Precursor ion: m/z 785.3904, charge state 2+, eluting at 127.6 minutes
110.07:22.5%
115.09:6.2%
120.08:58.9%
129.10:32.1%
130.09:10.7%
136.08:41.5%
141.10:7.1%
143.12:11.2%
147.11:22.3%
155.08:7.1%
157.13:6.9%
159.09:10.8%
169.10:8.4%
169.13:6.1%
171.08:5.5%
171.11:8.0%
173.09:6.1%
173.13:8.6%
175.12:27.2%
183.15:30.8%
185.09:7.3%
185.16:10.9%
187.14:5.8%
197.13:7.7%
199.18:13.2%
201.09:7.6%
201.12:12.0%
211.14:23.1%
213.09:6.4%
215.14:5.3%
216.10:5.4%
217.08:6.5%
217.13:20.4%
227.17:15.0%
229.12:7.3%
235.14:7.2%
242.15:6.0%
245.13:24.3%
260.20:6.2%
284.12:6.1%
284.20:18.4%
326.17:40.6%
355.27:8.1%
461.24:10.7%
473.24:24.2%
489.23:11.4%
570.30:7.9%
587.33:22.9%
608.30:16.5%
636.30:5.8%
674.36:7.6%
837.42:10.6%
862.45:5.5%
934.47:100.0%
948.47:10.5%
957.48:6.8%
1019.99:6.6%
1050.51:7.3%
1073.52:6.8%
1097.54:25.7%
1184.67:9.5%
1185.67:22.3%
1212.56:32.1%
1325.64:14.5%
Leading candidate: FPIDYPYSPPAFR [confident, 99%]
Monoisotopic mass: 1568.7664 Da | Explained intensity: 60% | Bond coverage: 8 of 12 | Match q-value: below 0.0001 | Precursor neutral mass: 1568.766 Da
Fragment ions:
  120.08 imm. F
  136.08 imm. Y
  141.10 int. PA-CO
  169.10 int. PA
  175.12 y_1
  183.15 int. PI-CO
  185.09 int. SP
  201.12 int. ID-CO
  211.14 int. PI
  217.13 a_2
  229.12 int. ID
  245.13 b_2
  326.17 int. PID
  473.24 b_4
  489.23 int. PIDY
  570.30 y_5-NH3
  587.33 y_5
  608.30 a_5
  636.30 b_5
  674.36 y_6
  837.42 y_7
  934.47 y_8
  1097.54 y_9
  1212.56 y_10
  1325.64 y_11

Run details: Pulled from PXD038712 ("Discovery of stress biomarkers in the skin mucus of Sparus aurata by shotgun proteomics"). The sample was prepared from Sparus aurata. Sample conditions: material: skin mucus; treatment: hypoxia. The sample was digested using trypsin. Spectra were acquired on Q Exactive.